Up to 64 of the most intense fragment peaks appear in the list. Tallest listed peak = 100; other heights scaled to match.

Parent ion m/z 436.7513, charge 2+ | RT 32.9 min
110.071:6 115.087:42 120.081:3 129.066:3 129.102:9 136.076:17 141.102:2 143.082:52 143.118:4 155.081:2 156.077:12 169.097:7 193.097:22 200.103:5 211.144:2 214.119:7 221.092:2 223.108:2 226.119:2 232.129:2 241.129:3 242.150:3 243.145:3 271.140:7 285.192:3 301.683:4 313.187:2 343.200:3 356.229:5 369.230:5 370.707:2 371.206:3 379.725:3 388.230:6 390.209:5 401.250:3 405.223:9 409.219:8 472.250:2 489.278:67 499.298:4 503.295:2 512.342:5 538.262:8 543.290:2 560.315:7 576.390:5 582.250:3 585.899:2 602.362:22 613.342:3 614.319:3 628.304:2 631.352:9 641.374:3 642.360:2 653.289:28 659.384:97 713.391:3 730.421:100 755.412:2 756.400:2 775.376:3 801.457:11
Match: AAAGITRNV 0.99
Mods: none; Chemical formula: C36H65N13O12; Monoisotopic mass: 871.4876 Da; Precursor error: +0.6 ppm; Intensity explained: 67%
Peak annotations: {"a(2)": 115.087, "internal AG": 129.066, "b(2)": 143.082, "internal AAG": 200.103, "b(3)": 214.119, "y(2)": 232.129, "internal AGI": 242.150, "a(4)": 243.145, "b(4)": 271.140, "y(5)++": 301.683, "internal AAGI": 313.187, "internal AGIT": 343.200, "y(3)-NH3": 371.206, "y(3)": 388.230, "y(4)-NH3": 472.250, "y(4)": 489.278, "y(5)": 602.362, "b(7)": 641.374, "y(6)-NH3": 642.360, "y(6)": 659.384, "y(7)-NH3": 713.391, "y(7)": 730.421, "b(8)": 755.412, "y(8)": 801.457}

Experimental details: The sample derives from Homo sapiens. Recorded for this sample: extract: HLA-I bound peptides (immunoprecipitation). Undigested sample; no protease applied. Peptides were fragmented with HCD and the spectra were recorded on Orbitrap Fusion Lumos.